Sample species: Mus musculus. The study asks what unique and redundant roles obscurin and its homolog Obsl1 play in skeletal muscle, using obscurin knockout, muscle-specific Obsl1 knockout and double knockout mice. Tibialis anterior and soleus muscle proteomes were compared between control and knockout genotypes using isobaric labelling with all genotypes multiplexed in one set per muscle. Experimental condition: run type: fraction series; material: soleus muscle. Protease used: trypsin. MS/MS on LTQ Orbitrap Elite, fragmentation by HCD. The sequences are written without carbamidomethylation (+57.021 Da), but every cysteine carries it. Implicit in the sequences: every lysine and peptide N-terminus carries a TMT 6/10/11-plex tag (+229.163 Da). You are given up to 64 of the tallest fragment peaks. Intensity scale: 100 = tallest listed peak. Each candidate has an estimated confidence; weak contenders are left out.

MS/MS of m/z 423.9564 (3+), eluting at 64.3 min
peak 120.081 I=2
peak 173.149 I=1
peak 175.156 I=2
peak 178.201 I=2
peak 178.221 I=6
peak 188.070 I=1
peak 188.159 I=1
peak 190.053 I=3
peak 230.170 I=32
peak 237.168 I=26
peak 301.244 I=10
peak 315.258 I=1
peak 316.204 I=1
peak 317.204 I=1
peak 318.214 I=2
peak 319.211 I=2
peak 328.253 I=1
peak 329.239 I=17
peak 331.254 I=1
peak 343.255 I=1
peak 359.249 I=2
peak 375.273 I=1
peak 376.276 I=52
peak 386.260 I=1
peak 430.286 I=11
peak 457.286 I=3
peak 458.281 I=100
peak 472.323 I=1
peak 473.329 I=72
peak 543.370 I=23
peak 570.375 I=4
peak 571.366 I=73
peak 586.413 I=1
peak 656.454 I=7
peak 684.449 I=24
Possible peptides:
* VELLLPK	near certain, 98%
PTMs: only the fixed ones | Chemical formula: C55[13C]8H110N10[15N]2O14 | Matched intensity: 92% | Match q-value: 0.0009 | Stretches of unproven order: none
Fragment matches: {"230.170": "whole tag", "237.168": "y2++", "301.244": "a1", "329.239": "b1", "359.249": "y1-NH3", "376.276": "y1", "430.286": "a2", "458.281": "b2", "473.329": "y2", "543.370": "a3", "571.366": "b3", "586.413": "y3", "656.454": "a4", "684.449": "b4"}